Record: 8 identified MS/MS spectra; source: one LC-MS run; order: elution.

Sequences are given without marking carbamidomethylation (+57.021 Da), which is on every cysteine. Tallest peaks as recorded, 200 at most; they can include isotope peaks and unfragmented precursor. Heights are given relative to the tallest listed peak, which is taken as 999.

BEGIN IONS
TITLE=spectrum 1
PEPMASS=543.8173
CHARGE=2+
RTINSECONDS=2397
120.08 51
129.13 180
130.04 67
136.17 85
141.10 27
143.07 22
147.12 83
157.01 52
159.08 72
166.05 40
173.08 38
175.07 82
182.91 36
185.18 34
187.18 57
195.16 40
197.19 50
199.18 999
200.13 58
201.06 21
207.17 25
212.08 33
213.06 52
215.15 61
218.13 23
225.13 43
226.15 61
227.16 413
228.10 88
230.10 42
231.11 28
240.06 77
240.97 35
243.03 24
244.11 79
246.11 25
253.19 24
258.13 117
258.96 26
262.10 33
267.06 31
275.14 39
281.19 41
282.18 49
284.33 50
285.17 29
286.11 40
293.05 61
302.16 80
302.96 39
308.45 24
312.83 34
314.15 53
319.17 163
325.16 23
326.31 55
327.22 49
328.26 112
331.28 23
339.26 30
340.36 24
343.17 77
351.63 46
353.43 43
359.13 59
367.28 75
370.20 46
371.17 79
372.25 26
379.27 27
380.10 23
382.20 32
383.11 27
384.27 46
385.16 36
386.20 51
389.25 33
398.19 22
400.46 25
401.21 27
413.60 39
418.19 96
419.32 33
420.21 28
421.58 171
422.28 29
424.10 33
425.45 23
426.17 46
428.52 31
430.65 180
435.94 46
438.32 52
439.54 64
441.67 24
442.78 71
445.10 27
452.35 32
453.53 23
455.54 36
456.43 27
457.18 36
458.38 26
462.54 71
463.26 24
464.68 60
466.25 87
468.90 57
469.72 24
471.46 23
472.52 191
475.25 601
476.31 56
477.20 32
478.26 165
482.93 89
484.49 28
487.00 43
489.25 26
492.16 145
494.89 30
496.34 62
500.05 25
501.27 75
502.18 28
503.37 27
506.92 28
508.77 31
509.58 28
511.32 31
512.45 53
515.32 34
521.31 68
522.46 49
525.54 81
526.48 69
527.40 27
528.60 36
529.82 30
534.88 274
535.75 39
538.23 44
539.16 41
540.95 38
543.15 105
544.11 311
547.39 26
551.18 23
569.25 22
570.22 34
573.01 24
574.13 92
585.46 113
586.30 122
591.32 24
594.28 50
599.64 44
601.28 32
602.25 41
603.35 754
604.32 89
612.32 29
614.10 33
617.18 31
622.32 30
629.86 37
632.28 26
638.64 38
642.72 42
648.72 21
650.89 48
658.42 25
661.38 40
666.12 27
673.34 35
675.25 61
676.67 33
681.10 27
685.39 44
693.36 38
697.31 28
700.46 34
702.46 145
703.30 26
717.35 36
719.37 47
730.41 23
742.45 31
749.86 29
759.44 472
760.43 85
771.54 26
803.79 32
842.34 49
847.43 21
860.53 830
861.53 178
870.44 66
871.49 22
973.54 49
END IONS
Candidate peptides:
1) LLTGVQGVGSR - firm, 99%
Bonds covered: 9 of 10; Protein match: Holliday junction branch migration protein RuvA (ruvA, A0ABU5LMN5); Order taken from the database: G9-S10
Explained peaks:
a2: 199.18
y9: 860.53
y6: 603.35
y5: 475.25
y8: 759.44
b2: 227.16
prec-H2O^2: 534.88
y9+i: 861.53
y10-H2O^2: 478.26
y3: 319.17
y7: 702.46
y6-NH3: 586.30
b3: 328.26
y4: 418.19
y6+i: 604.32
b5-H2O: 466.25
y8+i: 760.43
y1: 175.07
y3-NH3 or y6^2: 302.16
b4-H2O: 367.28
y5+i: 476.31
y10: 973.54
y4+i: 419.32
y7+i: 703.30

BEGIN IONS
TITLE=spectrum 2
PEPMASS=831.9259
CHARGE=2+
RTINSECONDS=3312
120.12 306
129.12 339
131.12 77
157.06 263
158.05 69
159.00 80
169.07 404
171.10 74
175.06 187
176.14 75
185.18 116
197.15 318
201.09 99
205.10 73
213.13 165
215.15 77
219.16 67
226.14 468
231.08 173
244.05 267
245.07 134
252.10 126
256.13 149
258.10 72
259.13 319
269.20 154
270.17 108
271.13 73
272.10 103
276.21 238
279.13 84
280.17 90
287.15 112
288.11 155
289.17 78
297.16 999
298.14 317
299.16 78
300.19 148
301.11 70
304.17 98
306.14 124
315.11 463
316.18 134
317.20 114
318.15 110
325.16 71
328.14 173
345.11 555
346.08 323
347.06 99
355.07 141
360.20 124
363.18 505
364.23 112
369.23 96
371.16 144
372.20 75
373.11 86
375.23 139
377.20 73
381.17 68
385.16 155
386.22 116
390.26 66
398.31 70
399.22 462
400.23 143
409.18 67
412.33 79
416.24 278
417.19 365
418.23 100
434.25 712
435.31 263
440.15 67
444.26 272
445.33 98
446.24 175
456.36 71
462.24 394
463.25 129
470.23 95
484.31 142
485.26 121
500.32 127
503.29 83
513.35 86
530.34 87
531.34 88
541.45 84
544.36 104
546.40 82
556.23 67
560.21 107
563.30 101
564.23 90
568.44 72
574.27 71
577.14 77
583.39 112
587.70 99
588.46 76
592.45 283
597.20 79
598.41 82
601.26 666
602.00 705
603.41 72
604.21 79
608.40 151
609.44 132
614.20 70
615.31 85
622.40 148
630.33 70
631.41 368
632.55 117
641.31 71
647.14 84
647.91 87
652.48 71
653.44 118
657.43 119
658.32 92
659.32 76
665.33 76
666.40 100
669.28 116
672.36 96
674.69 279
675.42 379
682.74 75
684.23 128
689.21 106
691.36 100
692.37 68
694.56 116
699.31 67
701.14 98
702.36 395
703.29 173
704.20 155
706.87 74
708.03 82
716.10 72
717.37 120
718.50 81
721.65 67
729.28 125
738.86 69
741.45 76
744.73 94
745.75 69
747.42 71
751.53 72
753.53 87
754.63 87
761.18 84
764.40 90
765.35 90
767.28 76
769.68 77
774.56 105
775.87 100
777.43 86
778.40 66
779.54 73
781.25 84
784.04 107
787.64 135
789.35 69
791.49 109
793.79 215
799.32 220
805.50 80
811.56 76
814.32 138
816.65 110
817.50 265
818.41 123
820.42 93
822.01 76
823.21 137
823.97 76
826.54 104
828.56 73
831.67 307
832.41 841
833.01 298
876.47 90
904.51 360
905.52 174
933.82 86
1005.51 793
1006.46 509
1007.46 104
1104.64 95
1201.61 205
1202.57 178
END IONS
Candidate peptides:
1) GVSAFPVTSDAGQAVTR - firm, 99%
Bonds covered: 15 of 16; Protein match: SPOR domain-containing protein (N4G62_11570, A0ABU5LRV6); Order taken from the database: G1-V2
Explained peaks:
b4-H2O: 297.16
y10: 1005.51
a5: 434.25
y12^2: 601.26
y10+i: 1006.46
b3-H2O: 226.14
b4: 315.11
y7: 702.36
b5: 462.24
y6: 631.41
y9: 904.51
a2: 129.12
imm F: 120.12
b5-H2O: 444.26
b3: 244.05
y8: 817.50
b2: 157.06
y2: 276.21
y12: 1201.61
y1: 175.06
y12+i: 1202.57
y4: 446.24
y9+i: 905.52
y7+i: 703.29
y3: 375.23
prec-H2O^2: 823.21
b5+i: 463.25
y8+i: 818.41
y6+i: 632.55
a4: 287.15
b5-H2O+i: 445.33
y11: 1104.64
b7: 658.32
a6: 531.34
b8-H2O: 741.45
y2-H2O: 258.10
y5: 574.27
a7: 630.33
y8^2: 409.18
y5-H2O: 556.23

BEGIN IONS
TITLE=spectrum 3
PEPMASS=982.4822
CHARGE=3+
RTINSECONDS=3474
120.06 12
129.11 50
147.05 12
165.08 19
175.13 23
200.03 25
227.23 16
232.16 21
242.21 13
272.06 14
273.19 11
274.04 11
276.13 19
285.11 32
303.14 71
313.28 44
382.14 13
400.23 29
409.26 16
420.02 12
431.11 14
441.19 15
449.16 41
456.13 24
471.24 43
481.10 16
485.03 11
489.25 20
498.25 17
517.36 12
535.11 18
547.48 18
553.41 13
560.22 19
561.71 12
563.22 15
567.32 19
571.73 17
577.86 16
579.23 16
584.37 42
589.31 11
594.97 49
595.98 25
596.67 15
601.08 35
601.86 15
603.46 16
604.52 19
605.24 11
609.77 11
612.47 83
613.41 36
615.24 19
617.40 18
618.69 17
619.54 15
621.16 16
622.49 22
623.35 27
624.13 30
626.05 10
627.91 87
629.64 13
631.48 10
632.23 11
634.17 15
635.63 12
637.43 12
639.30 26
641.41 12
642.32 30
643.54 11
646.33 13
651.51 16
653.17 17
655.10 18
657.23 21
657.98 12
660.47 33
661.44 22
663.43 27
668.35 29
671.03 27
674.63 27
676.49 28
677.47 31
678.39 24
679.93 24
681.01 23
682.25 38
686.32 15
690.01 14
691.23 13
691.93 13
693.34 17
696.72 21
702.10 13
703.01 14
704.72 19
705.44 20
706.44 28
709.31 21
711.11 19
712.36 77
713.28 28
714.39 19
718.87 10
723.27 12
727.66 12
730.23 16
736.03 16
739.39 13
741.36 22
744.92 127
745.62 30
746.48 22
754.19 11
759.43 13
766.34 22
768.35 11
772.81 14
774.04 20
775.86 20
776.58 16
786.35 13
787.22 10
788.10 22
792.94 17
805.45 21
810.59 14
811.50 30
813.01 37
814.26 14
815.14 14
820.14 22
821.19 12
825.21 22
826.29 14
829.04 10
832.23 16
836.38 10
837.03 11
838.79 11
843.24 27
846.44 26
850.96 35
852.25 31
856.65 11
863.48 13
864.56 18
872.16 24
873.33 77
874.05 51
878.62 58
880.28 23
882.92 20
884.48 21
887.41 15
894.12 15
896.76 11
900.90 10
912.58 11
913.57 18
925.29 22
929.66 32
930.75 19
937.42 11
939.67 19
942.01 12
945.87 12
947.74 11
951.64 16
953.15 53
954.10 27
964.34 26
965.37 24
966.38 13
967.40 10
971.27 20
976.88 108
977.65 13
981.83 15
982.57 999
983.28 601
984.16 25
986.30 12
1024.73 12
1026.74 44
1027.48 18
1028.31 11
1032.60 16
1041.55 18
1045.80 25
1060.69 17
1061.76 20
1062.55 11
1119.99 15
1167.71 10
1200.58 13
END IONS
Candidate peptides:
1) AAGLKGNPGQFFGPDAYPPSAQREGAEGR - firm, 99%
Bonds covered: 15 of 28; Order taken from the database: A1-G3, P8-G9, P14-D15, A16-Y17, P18-E24, G25-E27
Explained peaks:
y14^2: 744.92
prec-H2O^3: 976.88
y12^2: 627.91
b7: 612.47
y25^3: 878.62
y18^2: 953.15
b12^2: 594.97
y19^2: 1026.74
b4: 313.28
b7+i: 613.41
y16^2: 850.96
b3: 200.03
y1: 175.13
b9: 766.34
y2: 232.16
y5: 489.25
b11: 1041.55
b6: 498.25
b5: 441.19
imm F: 120.06
y22^2: 1167.71

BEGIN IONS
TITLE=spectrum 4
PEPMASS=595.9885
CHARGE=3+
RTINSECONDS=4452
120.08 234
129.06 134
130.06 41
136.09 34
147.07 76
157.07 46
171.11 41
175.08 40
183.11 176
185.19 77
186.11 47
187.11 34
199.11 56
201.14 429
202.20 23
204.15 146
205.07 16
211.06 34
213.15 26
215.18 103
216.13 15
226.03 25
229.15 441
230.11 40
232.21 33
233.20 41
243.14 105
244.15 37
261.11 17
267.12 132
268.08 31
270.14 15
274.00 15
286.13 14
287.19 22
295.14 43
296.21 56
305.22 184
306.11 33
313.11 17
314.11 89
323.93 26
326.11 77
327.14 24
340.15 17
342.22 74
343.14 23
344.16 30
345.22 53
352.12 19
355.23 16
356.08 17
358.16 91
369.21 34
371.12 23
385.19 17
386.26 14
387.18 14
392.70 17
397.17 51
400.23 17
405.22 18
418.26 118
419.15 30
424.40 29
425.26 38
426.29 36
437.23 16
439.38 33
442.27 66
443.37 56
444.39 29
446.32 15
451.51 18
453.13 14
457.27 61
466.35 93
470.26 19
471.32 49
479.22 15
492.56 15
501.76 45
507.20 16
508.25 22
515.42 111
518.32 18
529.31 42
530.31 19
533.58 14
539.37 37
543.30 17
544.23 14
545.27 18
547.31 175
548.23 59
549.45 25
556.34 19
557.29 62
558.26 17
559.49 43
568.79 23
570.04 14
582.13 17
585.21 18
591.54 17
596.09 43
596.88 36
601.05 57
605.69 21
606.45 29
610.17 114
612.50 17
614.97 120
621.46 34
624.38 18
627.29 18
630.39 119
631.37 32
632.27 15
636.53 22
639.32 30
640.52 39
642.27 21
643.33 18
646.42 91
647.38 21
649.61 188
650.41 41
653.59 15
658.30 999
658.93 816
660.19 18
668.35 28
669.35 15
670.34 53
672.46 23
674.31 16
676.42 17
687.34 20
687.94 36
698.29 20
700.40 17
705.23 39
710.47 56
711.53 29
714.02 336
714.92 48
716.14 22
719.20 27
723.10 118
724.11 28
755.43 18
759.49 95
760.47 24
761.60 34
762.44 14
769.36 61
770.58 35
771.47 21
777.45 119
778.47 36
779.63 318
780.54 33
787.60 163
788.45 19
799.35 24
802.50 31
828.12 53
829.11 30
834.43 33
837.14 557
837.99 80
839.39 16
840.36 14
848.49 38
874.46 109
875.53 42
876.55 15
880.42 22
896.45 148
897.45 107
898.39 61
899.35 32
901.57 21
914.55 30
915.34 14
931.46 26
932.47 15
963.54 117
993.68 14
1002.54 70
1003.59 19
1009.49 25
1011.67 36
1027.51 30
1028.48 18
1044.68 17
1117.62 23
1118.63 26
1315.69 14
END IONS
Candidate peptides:
1) IDLEPTDKDLVELTGK - firm, 99%
Bonds covered: 15 of 15; Protein match: TonB-dependent receptor (N4G62_12820, A0ABU5LSJ4); Order taken from the database: none
Explained peaks:
y12^2: 658.30
y15^2: 837.14
b2: 229.15
a2: 201.14
y13-H2O^2: 714.02
y14^2: 779.63
y12-H2O^2: 649.61
y3: 305.22
y5: 547.31
y2: 204.15
y1-H2O: 129.06
y4: 418.26
y13^2: 723.10
y11^2: 610.17
y8: 874.46
y7: 759.49
y6: 646.42
y1: 147.07
b3: 342.22
y9: 1002.54
y5+i: 548.23
b4: 471.32
y9^2: 501.76
y8+i: 875.53
y5-H2O: 529.31
b9: 1027.51
y4+i: 419.15
y7+i: 760.47
y10: 1117.62
y3-H2O: 287.19
y6+i: 647.38
y5-H2O+i: 530.31
y9+i: 1003.59
b9+i: 1028.48

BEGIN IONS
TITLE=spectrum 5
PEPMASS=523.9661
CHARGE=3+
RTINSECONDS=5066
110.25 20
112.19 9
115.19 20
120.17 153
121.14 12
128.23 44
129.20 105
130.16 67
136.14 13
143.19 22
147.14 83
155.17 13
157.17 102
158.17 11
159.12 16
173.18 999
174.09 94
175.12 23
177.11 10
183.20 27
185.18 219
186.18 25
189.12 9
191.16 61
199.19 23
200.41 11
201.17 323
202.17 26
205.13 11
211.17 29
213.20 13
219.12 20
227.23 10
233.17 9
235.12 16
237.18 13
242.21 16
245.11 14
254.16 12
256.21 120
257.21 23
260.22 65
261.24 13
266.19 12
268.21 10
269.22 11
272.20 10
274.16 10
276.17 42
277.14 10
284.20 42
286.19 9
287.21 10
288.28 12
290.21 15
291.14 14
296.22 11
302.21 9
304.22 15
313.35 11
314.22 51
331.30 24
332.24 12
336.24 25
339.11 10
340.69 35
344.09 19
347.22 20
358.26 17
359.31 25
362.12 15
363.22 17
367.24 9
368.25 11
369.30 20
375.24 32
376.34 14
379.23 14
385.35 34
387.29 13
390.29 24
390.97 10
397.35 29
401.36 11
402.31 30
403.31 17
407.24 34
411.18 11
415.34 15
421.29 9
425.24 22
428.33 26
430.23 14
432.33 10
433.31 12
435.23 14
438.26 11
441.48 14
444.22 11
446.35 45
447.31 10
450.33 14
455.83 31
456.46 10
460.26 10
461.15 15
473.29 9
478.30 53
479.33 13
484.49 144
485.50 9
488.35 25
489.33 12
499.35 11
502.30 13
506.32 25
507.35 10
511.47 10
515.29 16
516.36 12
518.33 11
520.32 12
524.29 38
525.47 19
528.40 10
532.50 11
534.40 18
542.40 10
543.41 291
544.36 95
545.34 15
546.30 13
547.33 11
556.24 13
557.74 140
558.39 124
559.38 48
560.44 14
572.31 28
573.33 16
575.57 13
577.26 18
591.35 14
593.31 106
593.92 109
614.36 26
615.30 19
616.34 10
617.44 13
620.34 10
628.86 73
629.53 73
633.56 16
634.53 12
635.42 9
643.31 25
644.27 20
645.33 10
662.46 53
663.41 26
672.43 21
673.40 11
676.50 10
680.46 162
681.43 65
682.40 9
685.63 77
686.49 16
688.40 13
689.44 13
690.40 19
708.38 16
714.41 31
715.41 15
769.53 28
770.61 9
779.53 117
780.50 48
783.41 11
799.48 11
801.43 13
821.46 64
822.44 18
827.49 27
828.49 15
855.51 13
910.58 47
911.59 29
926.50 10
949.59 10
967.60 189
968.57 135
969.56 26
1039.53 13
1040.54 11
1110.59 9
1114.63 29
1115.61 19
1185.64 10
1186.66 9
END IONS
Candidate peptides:
1) TVLAAFGMVHPSVLK - firm, 99%
Bonds covered: 13 of 14; Order taken from the database: T1-V2
Explained peaks:
a2: 173.18
b2: 201.17
y5: 543.41
y9: 967.60
y6: 680.46
imm F: 120.17
y9^2: 484.49
y10^2: 557.74
y9+i: 968.57
y7: 779.53
y11^2: 593.31
y1-H2O: 129.20
y5+i: 544.36
y1: 147.14
y13^2: 685.63
y12^2: 628.86
y6+i: 681.43
y2: 260.22
y6-H2O: 662.46
b3: 314.22
y7+i: 780.50
y8: 910.58
y4: 446.35
b4: 385.35
y8^2: 455.83
y10: 1114.63
y8+i: 911.59
b2-H2O: 183.20
y3: 359.31
imm H: 110.25
y10+i: 1115.61
y4+i: 447.31

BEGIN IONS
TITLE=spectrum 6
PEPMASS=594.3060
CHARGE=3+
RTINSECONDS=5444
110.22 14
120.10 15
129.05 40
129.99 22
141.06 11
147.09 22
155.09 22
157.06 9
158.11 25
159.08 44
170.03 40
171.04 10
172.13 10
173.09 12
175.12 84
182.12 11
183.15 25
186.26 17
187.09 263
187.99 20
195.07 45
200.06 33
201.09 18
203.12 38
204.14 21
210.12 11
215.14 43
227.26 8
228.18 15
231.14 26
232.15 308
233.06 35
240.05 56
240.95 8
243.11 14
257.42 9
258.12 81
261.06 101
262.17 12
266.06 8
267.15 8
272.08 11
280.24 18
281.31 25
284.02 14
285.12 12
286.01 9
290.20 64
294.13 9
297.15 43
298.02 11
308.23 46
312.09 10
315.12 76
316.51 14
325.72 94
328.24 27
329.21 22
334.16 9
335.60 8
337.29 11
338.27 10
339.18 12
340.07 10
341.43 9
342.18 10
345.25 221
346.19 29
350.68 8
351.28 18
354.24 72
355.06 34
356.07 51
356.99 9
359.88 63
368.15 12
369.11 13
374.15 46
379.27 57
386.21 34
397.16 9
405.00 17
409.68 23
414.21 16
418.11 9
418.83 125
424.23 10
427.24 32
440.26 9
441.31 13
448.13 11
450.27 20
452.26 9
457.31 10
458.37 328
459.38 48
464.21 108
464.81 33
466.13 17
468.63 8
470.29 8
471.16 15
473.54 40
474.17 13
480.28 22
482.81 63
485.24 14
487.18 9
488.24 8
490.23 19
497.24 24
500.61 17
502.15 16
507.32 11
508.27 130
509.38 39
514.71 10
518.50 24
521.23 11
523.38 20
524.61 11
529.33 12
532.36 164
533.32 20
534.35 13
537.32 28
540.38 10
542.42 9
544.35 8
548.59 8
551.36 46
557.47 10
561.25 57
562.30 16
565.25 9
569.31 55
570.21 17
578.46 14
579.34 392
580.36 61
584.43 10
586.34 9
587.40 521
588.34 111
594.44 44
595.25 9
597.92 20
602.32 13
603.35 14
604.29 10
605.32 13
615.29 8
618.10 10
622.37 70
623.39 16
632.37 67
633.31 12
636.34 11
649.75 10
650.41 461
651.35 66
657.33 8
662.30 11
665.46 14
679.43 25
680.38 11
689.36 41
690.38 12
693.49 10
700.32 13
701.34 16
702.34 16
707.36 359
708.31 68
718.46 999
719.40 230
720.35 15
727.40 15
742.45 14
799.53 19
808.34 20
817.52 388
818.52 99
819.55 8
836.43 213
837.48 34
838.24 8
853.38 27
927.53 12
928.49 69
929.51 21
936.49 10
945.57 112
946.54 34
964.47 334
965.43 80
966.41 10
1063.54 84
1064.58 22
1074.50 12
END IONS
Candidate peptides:
1) HGIAEAAGEQVMELVAR - firm, 99%
Bonds covered: 14 of 16; Protein match: Dihydroxy-acid dehydratase (ilvD, A0A147J3K6); Order taken from the database: H1-G2, V15-A16
Explained peaks:
y6: 718.46
y5: 587.40
b7: 650.41
b6: 579.34
y7: 817.52
b8: 707.36
b10: 964.47
y4: 458.37
y6+i: 719.40
y3: 345.25
b9: 836.43
b11^2: 532.36
b5: 508.27
b9^2: 418.83
y8: 945.57
y5+i: 588.34
y8-H2O^2: 464.21
y7+i: 818.52
b7^2: 325.72
b11: 1063.54
y1: 175.12
b10+i: 965.43
b8^2: 354.24
b8+i: 708.31
b7-H2O: 632.37
b7+i: 651.35
b10^2: 482.81
b6+i: 580.36
b4: 379.27
y4+i: 459.38
b3: 308.23
b2: 195.07
b8-H2O: 689.36
b5+i: 509.38
b9+i: 837.48
y3-NH3: 328.24
y1-NH3: 158.11
b11+i: 1064.58
b12^2: 597.92
b7-H2O+i: 633.31
b8-H2O+i: 690.38

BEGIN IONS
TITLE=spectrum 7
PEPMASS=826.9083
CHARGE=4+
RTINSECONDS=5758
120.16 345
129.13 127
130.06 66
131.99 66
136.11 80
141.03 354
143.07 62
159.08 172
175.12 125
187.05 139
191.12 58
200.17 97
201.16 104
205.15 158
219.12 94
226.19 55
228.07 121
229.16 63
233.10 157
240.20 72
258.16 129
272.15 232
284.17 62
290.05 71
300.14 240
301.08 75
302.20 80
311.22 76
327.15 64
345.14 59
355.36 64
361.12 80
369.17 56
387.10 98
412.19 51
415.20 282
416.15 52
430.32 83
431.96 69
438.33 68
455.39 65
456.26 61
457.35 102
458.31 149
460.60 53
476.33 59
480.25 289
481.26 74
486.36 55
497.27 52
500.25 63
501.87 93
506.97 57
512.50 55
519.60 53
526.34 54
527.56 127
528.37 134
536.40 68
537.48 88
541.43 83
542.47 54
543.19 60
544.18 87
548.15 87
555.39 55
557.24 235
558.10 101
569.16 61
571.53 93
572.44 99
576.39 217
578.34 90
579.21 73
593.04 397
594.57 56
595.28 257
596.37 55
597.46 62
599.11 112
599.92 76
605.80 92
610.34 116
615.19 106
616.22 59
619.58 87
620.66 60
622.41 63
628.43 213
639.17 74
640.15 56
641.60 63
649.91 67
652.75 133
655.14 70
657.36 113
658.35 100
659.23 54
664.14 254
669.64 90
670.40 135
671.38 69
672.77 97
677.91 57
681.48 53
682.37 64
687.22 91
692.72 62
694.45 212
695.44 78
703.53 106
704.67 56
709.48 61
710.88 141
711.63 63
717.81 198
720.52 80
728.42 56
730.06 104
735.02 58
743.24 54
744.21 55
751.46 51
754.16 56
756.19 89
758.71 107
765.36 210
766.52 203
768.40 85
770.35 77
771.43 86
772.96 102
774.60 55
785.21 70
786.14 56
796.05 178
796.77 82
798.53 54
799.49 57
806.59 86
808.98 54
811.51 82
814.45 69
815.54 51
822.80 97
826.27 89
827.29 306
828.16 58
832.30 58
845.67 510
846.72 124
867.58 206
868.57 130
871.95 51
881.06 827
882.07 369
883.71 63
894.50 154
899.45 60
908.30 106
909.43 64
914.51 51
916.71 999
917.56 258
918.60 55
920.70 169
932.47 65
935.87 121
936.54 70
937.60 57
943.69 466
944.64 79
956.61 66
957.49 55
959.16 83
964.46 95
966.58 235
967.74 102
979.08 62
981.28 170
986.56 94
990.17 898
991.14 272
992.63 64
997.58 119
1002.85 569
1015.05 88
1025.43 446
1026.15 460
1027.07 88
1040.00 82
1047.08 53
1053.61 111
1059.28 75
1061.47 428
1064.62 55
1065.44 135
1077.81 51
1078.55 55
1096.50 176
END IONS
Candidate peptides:
1) IWDIEKEAQAAAFAAVRPGEPCEAVDYAAR - firm, 99%
Bonds covered: 17 of 29; Protein match: Xaa-Pro peptidase family protein (N4G62_17820, A0ABU5LVD6); Order taken from the database: I1-W2, K6-E7, A8-A10, V16-C22, Y27-A29
Explained peaks:
y17^2: 916.71
y18^2: 990.17
y16^2: 881.06
y28^3: 1002.85
y15^2: 845.67
y19^2: 1025.43
y20^2: 1061.47
b10^2: 593.04
imm F: 120.16
y4: 480.25
b3: 415.20
y5: 595.28
b2: 300.14
a2: 272.15
b11^2: 628.43
y6: 694.45
y7: 765.36
y21^2 or b9-NH3: 1096.50
imm W: 159.08
y8: 894.50
b4: 528.37
y1: 175.12
b5: 657.36
b14^2: 772.96
a3: 387.10
imm Y: 136.11
y6+i: 695.44
y4+i: 481.26
y5+i: 596.37
b3+i: 416.15
b7: 914.51

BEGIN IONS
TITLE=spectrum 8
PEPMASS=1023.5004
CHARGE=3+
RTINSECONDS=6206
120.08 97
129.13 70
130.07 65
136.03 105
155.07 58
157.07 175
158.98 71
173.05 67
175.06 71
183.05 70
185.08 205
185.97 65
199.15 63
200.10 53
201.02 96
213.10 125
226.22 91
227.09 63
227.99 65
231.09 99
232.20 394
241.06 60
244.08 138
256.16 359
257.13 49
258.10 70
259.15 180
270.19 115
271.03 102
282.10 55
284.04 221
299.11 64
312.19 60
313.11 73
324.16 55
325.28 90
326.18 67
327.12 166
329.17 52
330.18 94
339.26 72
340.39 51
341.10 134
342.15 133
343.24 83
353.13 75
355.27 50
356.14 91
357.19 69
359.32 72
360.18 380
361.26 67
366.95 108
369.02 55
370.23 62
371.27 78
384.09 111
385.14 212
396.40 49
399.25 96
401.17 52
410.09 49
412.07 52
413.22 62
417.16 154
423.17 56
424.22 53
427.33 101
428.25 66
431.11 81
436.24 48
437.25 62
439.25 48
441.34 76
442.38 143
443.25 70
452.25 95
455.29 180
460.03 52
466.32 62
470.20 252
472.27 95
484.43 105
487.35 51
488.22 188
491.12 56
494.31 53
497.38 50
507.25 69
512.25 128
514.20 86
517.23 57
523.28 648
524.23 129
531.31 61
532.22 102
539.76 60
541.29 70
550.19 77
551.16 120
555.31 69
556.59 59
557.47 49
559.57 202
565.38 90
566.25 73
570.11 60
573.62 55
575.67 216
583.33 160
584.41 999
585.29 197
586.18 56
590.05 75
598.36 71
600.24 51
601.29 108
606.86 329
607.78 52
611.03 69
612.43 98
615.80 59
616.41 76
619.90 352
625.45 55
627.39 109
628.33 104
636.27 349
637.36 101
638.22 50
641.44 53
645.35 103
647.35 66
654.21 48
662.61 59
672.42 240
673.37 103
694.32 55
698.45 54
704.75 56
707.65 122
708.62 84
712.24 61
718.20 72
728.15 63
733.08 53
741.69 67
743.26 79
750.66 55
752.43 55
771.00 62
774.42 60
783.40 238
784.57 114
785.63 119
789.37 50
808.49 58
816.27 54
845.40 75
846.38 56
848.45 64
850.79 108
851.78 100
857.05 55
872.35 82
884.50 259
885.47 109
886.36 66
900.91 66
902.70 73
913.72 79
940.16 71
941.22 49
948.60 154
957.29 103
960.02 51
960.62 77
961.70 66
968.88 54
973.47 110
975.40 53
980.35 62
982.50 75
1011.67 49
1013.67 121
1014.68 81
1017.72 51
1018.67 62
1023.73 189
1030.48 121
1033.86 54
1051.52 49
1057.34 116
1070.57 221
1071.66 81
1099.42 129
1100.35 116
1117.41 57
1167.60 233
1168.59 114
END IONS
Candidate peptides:
1) ALAAGAGACMVGSLLAGTEEAPGETFLYQGR - firm, 99%
Bonds covered: 18 of 30; Protein match: Inosine-5'-monophosphate dehydrogenase (guaB, A0A147J8P3); Order taken from the database: A1-L2, A4-A6, C9-V11, S13-L15, A16-E20, G23-E24
Explained peaks:
y10^2: 584.41
y4: 523.28
y2: 232.20
y3: 360.18
b3: 256.16
y11^2: 619.90
y5: 636.27
y7: 884.50
b15^2: 672.42
y6: 783.40
y10: 1167.60
y9: 1070.57
b2: 185.08
b6: 455.29
y1-H2O or a2: 157.07
b8: 583.33
y4+i: 524.23
b7: 512.25
b12: 1030.48
y10+i: 1168.59
y6+i: 784.57
b11: 973.47
y7+i: 885.47
imm Y: 136.03
y5+i: 637.36
a6: 427.33
imm F: 120.08
y9+i: 1071.66
y1: 175.06
y3+i: 361.26
b7-H2O: 494.31

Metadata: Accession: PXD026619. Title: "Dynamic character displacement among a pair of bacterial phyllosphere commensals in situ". The study's record names Rhizobium sp. Leaf68 and Sphingomonas sp. Leaf257. The enzyme used for digestion was trypsin. Acquired on Orbitrap Fusion with HCD. Fragments were measured at unit resolution, so match them within 0.5 m/z.